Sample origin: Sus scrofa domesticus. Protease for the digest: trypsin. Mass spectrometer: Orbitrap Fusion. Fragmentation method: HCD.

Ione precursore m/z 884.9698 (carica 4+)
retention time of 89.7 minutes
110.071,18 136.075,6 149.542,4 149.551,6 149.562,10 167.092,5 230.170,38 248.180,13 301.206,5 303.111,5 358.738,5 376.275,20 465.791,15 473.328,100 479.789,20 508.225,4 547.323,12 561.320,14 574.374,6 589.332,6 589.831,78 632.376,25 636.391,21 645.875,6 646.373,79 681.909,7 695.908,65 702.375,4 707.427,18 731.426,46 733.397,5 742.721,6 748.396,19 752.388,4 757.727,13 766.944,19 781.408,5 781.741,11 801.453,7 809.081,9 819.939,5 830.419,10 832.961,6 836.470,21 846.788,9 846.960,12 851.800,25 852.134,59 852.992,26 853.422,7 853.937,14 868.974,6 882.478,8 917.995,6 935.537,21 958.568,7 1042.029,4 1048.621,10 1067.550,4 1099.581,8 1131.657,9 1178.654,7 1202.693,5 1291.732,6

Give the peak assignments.
473.328 → y2
646.373 → b8(2+)
589.831 → b7(2+)
695.908 → b9(2+)
731.426 → b10(2+)
230.170 → cleaved tag
935.537 → y6
836.470 → y5
636.391 → y3
479.789 → b5(2+)
376.275 → y1
766.944 → b11(2+)
110.071 → imm. H
707.427 → y4
561.320 → b6(2+)
757.727 → b19(3+)
846.960 → b12(2+)
781.741 → b20(3+)+i
830.419 → b21(3+)
1048.621 → y7
1131.657 → y8-CH4SO
882.478 → b13(2+)
958.568 → b5
1178.654 → b7
917.995 → b14(2+)
136.075 → imm. Y
868.974 → p-CH4SO(4+)
1291.732 → b8
589.332 → y8-H2O(2+)
781.408 → b20(3+)
303.111 → int AAC[Carbamidomethyl]
1202.693 → y9-CH4SO
358.738 → b2(2+)
1067.550 → b18(2+)
702.375 → y10(2+)

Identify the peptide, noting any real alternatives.
[TMT6plex]-K[TMT6plex]EGGQYGLVAAC[Carbamidomethyl]AAGGQGHAM[Oxidation]IVEAYPK[TMT6plex] (0.99)

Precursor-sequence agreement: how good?
m/z (calc) = 884.9704; error = -0.7 ppm.

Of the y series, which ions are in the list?
y1, y2, y3, y4, y5, y6, y7 and y10.